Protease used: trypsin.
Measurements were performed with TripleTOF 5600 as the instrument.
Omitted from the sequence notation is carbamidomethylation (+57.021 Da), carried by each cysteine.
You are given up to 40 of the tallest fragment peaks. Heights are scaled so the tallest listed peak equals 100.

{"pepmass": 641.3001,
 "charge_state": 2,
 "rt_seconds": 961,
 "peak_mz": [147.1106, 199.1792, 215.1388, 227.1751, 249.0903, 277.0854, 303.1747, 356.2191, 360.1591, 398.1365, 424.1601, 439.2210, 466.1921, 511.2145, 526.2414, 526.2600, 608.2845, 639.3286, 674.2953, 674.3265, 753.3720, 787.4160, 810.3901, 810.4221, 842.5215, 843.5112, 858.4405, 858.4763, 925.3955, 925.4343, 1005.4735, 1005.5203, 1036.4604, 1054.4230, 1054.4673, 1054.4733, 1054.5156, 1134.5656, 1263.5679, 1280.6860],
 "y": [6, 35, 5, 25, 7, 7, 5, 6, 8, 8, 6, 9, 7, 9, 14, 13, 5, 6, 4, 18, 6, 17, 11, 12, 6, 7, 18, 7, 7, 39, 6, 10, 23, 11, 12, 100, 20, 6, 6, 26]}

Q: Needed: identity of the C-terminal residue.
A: The residue is arginine (R).

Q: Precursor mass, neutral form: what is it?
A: Neutral mass: 1280.586 Da; formula: (m/z − 1.00728) × 2.

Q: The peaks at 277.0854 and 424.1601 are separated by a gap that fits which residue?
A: That is a gap of 147.0747, so it matches phenylalanine (F) (residue mass 147.0684).

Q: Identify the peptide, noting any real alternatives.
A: M[+15.9949]EFALNEQQR
Estimated confidence: 0.99
Alternatives: nothing close

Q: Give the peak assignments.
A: 303.17 (y2+) | 674.33 (y5+) | 787.42 (y6+) | 858.44 (y7+) | 1005.52 (y8+) | 1134.57 (y9+) | 277.09 (b2+) | 424.16 (b3+) | 608.28 (b5+) | 360.16 (b3-CH4SO+) | 249.09 (a2+)

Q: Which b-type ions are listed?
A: b2, b3 and b5.

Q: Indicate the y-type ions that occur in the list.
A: y2, y5, y6, y7, y8 and y9.

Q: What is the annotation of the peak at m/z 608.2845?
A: What appears at m/z 608.2845 is b5+, namely the first 5 residues (MEFAL), charge 1+.